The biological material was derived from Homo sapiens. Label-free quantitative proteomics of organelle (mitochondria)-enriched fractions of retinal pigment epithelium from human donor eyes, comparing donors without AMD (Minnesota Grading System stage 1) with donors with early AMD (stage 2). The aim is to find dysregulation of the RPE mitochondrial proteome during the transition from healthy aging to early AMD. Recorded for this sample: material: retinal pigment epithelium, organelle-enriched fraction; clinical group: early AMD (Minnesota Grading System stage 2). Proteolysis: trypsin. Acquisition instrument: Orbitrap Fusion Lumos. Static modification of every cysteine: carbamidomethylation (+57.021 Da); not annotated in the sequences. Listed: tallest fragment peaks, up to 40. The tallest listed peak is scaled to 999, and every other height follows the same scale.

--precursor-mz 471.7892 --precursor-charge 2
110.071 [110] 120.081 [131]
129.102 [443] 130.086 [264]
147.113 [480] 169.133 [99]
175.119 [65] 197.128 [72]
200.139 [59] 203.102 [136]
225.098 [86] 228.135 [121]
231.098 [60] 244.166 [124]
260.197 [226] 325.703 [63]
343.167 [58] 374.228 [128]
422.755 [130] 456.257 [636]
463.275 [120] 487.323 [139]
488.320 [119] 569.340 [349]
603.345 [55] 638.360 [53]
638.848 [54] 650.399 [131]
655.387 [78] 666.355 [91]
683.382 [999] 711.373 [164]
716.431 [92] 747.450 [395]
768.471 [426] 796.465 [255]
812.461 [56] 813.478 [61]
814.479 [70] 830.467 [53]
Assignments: y_1-H2O 129.102; y_1-NH3 130.086; y_1 147.113; int(LN-CO) 200.139; int(LN) 228.135; y_4++ 244.166; y_2 260.197; b_4 456.257; precursor-NH3++ 463.275; y_4 487.323; b_5 569.340; a_6 655.387; b_6-NH3 666.355; b_6 683.382; a_7 768.471; b_7 796.465
Possible identities:
1. RALDLNLK	99%
Mods: none
Theoretical neutral mass: 941.5658 Da
Precursor mass error: -2.1 ppm
Matched intensity: 66%
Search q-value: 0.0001
Protein: Cytochrome b-c1 complex subunit 7 (UQCRB, P14927)
Residues: 65-72
Protein's organism: Homo sapiens
Neutral mass: 941.564 Da
Residues whose order the peaks leave open: R1-D4